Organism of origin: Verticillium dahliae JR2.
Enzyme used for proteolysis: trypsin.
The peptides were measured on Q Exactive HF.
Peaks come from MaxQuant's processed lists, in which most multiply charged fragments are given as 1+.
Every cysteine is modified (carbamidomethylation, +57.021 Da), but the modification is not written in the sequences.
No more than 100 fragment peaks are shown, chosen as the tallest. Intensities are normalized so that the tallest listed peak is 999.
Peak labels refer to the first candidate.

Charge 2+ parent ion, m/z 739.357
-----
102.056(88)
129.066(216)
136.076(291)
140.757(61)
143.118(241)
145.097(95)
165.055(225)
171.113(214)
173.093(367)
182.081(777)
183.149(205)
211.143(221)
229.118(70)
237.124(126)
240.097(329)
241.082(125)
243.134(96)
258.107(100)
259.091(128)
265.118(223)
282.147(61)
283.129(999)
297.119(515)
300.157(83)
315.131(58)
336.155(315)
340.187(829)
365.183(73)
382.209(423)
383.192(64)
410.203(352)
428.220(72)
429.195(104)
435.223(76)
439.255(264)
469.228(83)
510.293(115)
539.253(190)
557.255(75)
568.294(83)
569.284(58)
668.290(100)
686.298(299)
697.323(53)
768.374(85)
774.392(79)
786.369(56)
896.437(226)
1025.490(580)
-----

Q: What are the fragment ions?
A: y1 +Y at 182.08; y2 +T at 283.13; b2 +EQ at 258.11; b3 +G at 315.13; b4 +L at 428.22; b5 +E at 557.26; b6 +E at 686.30; b8 +PI at 896.44; b9 +E at 1025.49; y2-H2O at 265.12; y3-H2O at 336.16; y4-H2O at 435.22; y7-H2O at 774.39; b2-H2O at 240.10; b2-NH3 at 241.08; b3-H2O at 297.12; b4-H2O at 410.20; b5-H2O at 539.25; b6-H2O at 668.29; a1 at 102.06; int GL-CO at 143.12; int AT-CO at 145.10; int GL at 171.11; int AT at 173.09; int PI-CO at 183.15; int PI at 211.14; int EV at 229.12; int LE at 243.13; int EE at 259.09; int GLE-H2O at 282.15; int GLE at 300.16; int EPI at 340.19; int PIEV at 439.26; int LEEP at 469.23; int PIEVA at 510.29; immonium Y at 136.08

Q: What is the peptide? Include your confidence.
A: EQGLEEPIEVATY (high)

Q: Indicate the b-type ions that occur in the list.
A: b2, b3, b4, b5, b6, b8 and b9.

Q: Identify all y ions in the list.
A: y1 and y2.